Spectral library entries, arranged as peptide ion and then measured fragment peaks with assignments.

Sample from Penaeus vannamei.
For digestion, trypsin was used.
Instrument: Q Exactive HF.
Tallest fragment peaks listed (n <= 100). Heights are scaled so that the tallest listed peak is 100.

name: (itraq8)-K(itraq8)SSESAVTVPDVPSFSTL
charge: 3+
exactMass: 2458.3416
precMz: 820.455
mz_values: [101.071,102.055,110.072,136.076,139.086,141.093,143.101,145.100,147.110,157.097,159.091,161.091,163.111,167.081,169.133,175.119,181.097,185.092,189.086,201.123,201.182,203.184,213.087,215.139,219.192,221.194,233.149,235.108,253.079,284.160,292.129,304.164,305.208,312.155,314.150,323.218,332.160,369.257,389.208,401.182,404.277,418.294,419.190,433.264,446.236,451.314,453.730,460.933,478.231,484.220,502.230,520.810,533.265,564.329,565.341,585.849,590.841,599.344,599.846,615.312,635.385,646.358,648.878,649.380,651.334,677.896,685.905,690.399,690.898,699.403,699.904,715.412,717.414,719.413,727.427,735.445,739.931,740.433,748.935,749.439,761.375,855.479,860.464,890.415,891.433,905.013,905.503,924.462,962.480,973.540,1018.485,1037.546,1150.620,1181.534,1182.552,1297.767,1309.602,1479.851,1497.867,1498.889]
intensity_values: [4.6,2.7,7.3,13.6,3.1,4.4,3.7,6.0,4.7,6.6,3.1,2.8,2.6,12.3,2.8,8.7,2.7,15.3,6.5,2.8,10.0,4.8,22.5,6.4,11.0,5.8,10.2,3.0,5.8,15.5,3.3,4.6,7.0,15.9,12.5,3.5,6.1,3.1,4.1,7.8,3.3,7.2,5.6,5.0,3.5,6.6,3.3,2.8,3.1,3.3,4.1,6.4,5.0,6.8,4.3,6.6,6.9,3.2,28.8,5.4,4.1,9.7,4.0,36.9,16.3,14.5,2.9,11.9,100.0,7.0,43.7,4.6,3.4,2.7,4.0,5.6,6.5,39.5,2.8,23.0,5.8,20.0,2.9,8.0,3.0,5.4,2.6,12.8,4.5,2.6,6.2,10.4,4.6,6.4,3.5,3.9,2.6,2.9,4.3,2.9]
ion: [null,"imm. E",null,null,null,null,null,null,null,"PS-CO internal",null,"ST-CO internal",null,"PS-H2O internal",null,null,null,"PS internal","ST internal","VT internal",null,null,"PD internal","y2-H2O",null,null,"y2","SF internal",null,"VPS internal",null,null,null,"VPD internal","PSF-H2O internal",null,"PSF internal","b1++",null,null,null,null,"PSFS internal",null,null,null,null,null,null,null,null,"b4++",null,"b5++",null,null,"b6-H2O++",null,"b6++",null,null,null,null,"b7++","y6",null,null,null,"b8-H2O++",null,"b8++",null,null,null,null,null,null,"b9-H2O++",null,"b9++",null,"b11++",null,null,null,"b12++",null,null,"y9",null,null,null,null,null,null,"b7",null,"b9-H2O","b9",null]
Confidence in the match: confident, 99%

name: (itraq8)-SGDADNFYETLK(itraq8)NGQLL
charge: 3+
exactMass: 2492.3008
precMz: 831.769
mz_values: [101.071,102.055,110.071,132.102,136.076,141.093,143.101,143.119,145.099,145.110,149.116,159.091,163.111,171.113,173.056,175.119,183.149,186.087,187.108,189.087,190.082,197.129,201.182,203.068,203.183,207.097,213.087,215.103,219.193,221.194,230.113,231.171,242.148,245.186,253.078,255.084,258.145,265.118,274.140,283.104,283.143,287.114,293.112,301.114,301.411,302.136,305.209,323.218,325.186,369.176,374.230,376.150,386.210,388.281,392.243,414.199,418.293,432.702,442.195,451.315,460.204,461.302,470.207,500.236,501.231,506.237,513.724,533.231,542.229,548.334,564.290,587.769,635.327,651.295,733.416,750.357,799.344,846.495,864.398,886.382,957.416,975.513,977.594,983.480,1011.466,1016.461,1044.444,1083.473,1090.678,1101.471,1111.474,1174.515,1175.541,1186.565,1191.713,1214.551,1301.600,1303.571,1386.606,1416.620]
intensity_values: [6.0,7.9,8.1,9.8,100.0,9.9,14.4,6.1,21.9,6.5,5.4,19.7,10.1,7.8,5.3,6.1,6.1,6.3,11.7,6.1,7.3,6.9,53.1,12.3,12.4,12.9,10.6,7.9,41.6,13.1,7.2,16.9,6.0,11.2,18.3,5.2,5.2,5.3,5.8,5.8,5.3,6.5,11.6,35.2,5.5,17.3,27.3,5.6,5.7,7.5,7.1,9.3,11.7,6.1,9.2,14.2,6.5,8.0,6.2,19.3,8.3,5.7,10.1,27.5,6.6,24.5,9.5,5.5,21.7,7.5,24.1,6.1,11.2,5.9,12.3,27.3,17.8,7.4,61.0,8.4,24.0,14.0,21.9,13.4,68.8,5.7,19.3,7.3,6.0,80.3,7.4,12.4,5.8,15.2,5.9,26.2,5.6,9.8,5.9,36.5]
ion: ["imm. Q","imm. E",null,"y1","imm. Y",null,null,null,null,null,null,null,null,null,null,null,null,null,null,null,null,null,null,null,null,null,null,null,null,null,null,null,null,"y2",null,null,null,null,null,null,null,null,null,"ADN internal",null,null,null,null,null,null,null,null,null,null,"b1",null,null,null,null,null,null,null,null,null,null,null,null,null,null,null,"b3",null,"b4",null,"y10-NH3++","b5",null,null,"b6",null,null,"b12++",null,null,"b7",null,null,null,null,null,null,"b8",null,null,null,null,null,"b9","b10-H2O",null]
Confidence in the match: confident, 99%

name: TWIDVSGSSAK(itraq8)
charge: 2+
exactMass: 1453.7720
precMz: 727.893
mz_values: [101.071,103.072,110.071,129.066,130.065,132.081,133.043,136.076,139.086,141.093,143.099,143.110,145.100,145.110,147.110,149.116,155.082,156.076,157.097,158.081,159.092,159.104,160.087,161.110,163.098,163.111,164.095,171.076,174.131,175.119,177.113,186.078,187.087,187.108,188.111,189.090,198.087,201.123,201.182,203.183,205.190,207.113,207.138,208.140,214.101,219.193,221.116,221.194,223.200,229.118,233.132,253.078,260.139,270.123,272.177,288.134,305.208,317.172,321.201,323.219,333.164,335.181,335.222,336.225,362.232,376.247,392.243,401.219,404.275,415.196,418.293,419.249,420.230,440.274,451.315,468.276,484.216,491.308,508.340,516.244,517.240,522.354,548.371,564.405,596.014,596.348,596.683,609.387,611.820,696.417,706.348,753.440,822.462,840.470,907.498,939.540,1054.565,1149.562,1150.638,1167.645]
intensity_values: [4.3,3.3,27.3,13.4,5.1,10.0,5.4,14.7,7.6,19.3,16.8,6.1,22.6,11.3,19.0,7.4,3.6,4.0,8.8,5.9,12.9,8.7,7.3,6.5,4.8,16.1,8.5,3.2,4.1,19.2,17.9,3.2,16.8,3.5,4.8,16.0,4.9,3.5,60.0,25.1,12.4,4.6,22.7,24.0,8.2,51.5,17.1,21.0,8.8,8.5,3.2,9.7,62.8,4.8,4.2,100.0,24.0,3.3,13.8,26.5,4.9,3.4,15.3,18.7,3.3,4.4,3.2,5.1,19.7,7.6,6.9,5.2,4.6,5.0,42.1,3.5,4.0,3.4,3.2,10.8,4.4,10.9,10.0,3.5,13.1,15.2,9.9,10.6,6.8,7.6,3.8,19.5,5.3,37.6,3.6,10.4,13.7,4.6,5.1,8.1]
ion: [null,null,null,null,null,null,null,null,null,null,null,null,null,null,null,null,null,null,null,null,"imm. W",null,null,null,null,null,null,null,null,null,null,null,null,null,null,null,null,null,null,null,null,null,null,null,null,null,null,null,null,null,null,null,"a2","b2-H2O",null,"b2",null,null,null,null,null,null,null,null,null,null,null,"b3",null,"WID internal",null,null,null,null,"y1",null,null,null,null,"b4",null,"y2",null,null,null,null,null,"y3",null,"y4",null,"y5","y6-H2O","y6",null,"y7","y8",null,null,"y9"]
Confidence in the match: confident, 99%